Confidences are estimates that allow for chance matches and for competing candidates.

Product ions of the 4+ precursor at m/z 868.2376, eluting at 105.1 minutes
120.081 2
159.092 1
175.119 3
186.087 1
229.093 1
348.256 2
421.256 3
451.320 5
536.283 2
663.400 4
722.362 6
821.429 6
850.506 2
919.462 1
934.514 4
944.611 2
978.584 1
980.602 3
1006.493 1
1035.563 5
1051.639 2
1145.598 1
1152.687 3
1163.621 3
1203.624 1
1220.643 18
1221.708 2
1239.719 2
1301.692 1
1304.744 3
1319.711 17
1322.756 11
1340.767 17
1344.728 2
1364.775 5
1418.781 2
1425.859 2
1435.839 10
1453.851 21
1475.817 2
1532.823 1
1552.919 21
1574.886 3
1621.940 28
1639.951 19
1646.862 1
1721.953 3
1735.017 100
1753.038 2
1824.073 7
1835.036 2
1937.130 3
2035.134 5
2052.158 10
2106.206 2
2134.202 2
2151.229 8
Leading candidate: [+304.2071]-K[+304.2071]QDATSTIVSIANNVVGQTLVWDFVR 99%
Mods: a TMTpro tag on the N-terminus and a TMTpro tag on K1; Mass error: -0.4 ppm; Explained intensity: 89%; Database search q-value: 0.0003; Observed mass: 3468.921 Da
Assigned peaks: 120.081 (F immonium), 159.092 (W immonium), 175.119 (y(1)), 186.087 (int. AN), 229.093 (int. NN), 421.256 (y(3)), 536.283 (y(4)), 722.362 (y(5)), 821.429 (y(6)), 934.514 (y(7)), 980.602 (b(3)), 1035.563 (y(8)), 1051.639 (b(4)), 1152.687 (b(5)), 1163.621 (y(9)), 1203.624 (y(10)-NH3), 1220.643 (y(10)), 1221.708 (b(6)-H2O), 1239.719 (b(6)), 1301.692 (y(11)-H2O), 1319.711 (y(11)), 1322.756 (b(7)-H2O), 1340.767 (b(7)), 1418.781 (y(12)), 1425.859 (a(8)), 1435.839 (b(8)-H2O), 1453.851 (b(8)), 1532.823 (y(13)), 1552.919 (b(9)), 1621.940 (b(10)-H2O), 1639.951 (b(10)), 1646.862 (y(14)), 1735.017 (b(11)-H2O), 1753.038 (b(11)), 1824.073 (b(12)), 2035.134 (b(14)-NH3), 2052.158 (b(14)), 2134.202 (b(15)-NH3), 2151.229 (b(15))

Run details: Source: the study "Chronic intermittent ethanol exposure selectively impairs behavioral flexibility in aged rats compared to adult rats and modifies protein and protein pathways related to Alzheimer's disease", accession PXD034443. Taxon: Rattus norvegicus. Sample conditions: material: hippocampus; time: aged (70 weeks old at start); tmt mix: ethanol gavage and water gavage rats; fraction: 2. Digestion: trypsin. MS instrument: Q Exactive HF.